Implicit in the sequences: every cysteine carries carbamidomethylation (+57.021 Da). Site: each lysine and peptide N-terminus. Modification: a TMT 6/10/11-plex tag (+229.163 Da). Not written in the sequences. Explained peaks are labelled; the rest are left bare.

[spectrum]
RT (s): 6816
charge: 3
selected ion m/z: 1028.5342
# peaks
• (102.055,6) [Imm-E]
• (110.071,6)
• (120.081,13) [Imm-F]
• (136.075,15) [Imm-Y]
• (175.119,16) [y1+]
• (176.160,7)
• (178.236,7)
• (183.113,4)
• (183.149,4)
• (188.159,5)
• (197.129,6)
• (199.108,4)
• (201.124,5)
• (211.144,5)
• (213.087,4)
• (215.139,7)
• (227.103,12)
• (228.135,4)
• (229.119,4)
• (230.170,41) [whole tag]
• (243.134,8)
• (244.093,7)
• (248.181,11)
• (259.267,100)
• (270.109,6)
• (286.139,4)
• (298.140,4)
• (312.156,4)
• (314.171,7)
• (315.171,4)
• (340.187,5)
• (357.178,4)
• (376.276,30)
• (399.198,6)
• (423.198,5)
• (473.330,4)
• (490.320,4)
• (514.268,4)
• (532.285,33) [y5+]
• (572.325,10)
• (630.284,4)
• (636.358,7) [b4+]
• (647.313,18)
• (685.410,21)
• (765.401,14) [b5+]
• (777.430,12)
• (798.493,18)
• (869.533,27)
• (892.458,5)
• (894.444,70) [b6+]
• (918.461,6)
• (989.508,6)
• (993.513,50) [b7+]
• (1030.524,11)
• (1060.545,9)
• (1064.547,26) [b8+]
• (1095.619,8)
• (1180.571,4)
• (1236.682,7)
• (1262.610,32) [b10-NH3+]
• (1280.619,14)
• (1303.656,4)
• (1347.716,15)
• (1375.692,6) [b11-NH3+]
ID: YATAEEVANTIVFLASDAASAINGTAQR (90%)
Intensity explained: 40% | From protein: Uncharacterized oxidoreductase YvrD (yvrD, O34782) | Location: 227-254 | Organism: Bacillus subtilis | Precursor neutral mass: 3082.581 Da | Residues whose order the peaks leave open: Y1-A4, N9-N23, G24-Q27

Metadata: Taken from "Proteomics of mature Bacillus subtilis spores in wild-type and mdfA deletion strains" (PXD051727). Species of origin: Bacillus subtilis PY79. Conditions of this sample: strain: PY79; material: mature spores; extract: high pH reversed-phase peptide fraction; fraction: 4. Proteins were proteolysed with trypsin. Data were collected on Orbitrap Fusion.